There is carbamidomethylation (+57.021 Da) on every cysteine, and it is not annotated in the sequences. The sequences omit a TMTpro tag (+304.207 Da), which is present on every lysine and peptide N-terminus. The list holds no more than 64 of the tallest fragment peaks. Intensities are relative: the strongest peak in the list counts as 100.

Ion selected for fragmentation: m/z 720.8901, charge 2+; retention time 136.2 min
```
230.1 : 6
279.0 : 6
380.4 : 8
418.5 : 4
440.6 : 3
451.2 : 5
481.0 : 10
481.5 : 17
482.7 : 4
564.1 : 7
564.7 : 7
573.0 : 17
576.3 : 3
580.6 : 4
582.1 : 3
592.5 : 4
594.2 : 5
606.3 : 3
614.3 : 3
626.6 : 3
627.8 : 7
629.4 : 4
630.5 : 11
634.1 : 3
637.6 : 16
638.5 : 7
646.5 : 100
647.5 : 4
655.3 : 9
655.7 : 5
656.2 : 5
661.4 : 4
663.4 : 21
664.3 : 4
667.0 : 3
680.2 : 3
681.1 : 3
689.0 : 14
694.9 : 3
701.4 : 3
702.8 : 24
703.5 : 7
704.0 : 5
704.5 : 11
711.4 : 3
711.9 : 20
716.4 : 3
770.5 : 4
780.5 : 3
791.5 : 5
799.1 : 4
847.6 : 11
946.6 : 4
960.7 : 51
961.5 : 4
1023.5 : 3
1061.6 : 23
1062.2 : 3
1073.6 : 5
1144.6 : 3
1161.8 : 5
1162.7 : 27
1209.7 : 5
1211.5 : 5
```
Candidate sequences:
1. LDQWLTTM[Oxidation]L (very strong)
Mods: oxidation on M8 | Chemical formula: C59[13C]7H106N12[15N]2O19S | Explained intensity: 30% | Backbone bonds with an ion: 6 of 8 | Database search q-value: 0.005 | Termini: one end was not made by the enzyme
What each peak is: [(960.7, "b5+"), (1162.7, "b7+"), (1061.6, "b6+"), (711.9, "p-H2O++"), (481.5, "y4+"), (847.6, "b4+"), (380.4, "y3+"), (661.4, "b3+"), (418.5, "b1+"), (780.5, "y6+"), (1144.6, "b7-H2O+"), (1023.5, "y8+")]

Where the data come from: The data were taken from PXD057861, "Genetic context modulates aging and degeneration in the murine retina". The biological material was derived from Mus musculus. Sample details: material: retina; mixed conditions: nine mouse strains at 4, 12 and 18 months, both sexes, plus pooled carrier channel. Enzymatic digestion was performed using trypsin. The mass spectrometer used was Orbitrap Eclipse, with CID as the fragmentation method. Fragments were measured at unit resolution, so match them within 0.5 m/z.